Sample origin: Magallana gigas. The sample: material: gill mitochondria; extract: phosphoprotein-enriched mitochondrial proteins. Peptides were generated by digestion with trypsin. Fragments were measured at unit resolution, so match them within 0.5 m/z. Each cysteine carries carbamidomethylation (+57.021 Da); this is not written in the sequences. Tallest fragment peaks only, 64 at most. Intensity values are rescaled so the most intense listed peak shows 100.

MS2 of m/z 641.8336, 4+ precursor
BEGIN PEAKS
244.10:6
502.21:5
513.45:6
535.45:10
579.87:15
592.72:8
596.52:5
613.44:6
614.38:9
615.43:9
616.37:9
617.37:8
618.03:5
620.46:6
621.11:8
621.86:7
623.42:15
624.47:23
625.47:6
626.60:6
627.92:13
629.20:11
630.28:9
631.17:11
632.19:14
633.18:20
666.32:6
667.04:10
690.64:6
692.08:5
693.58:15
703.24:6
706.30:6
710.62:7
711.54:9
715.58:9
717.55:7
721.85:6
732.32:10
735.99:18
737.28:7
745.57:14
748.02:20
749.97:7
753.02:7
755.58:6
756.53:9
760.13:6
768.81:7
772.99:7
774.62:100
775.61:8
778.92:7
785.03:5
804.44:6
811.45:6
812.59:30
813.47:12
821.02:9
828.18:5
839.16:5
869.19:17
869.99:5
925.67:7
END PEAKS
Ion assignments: {"244.10": "b2", "579.87": "y13 3+", "666.32": "y10 2+", "693.58": "y16 3+", "745.57": "y18 3+", "748.02": "y11 2+ or b13 2+", "774.62": "y19 3+", "869.19": "y13 2+"}
Best hit: NESGVDLLIEYFNQLHFIEKR (99%)
Modifications: none
Calculated mass: 2563.3071 Da
Precursor error: -0.7 ppm
Cleavages seen: 5 of 20
Measured neutral mass: 2563.305 Da
Order not fixed by the main ion series: N1-E2, G4-V5, D6-L8, I9-Y11, F12-R21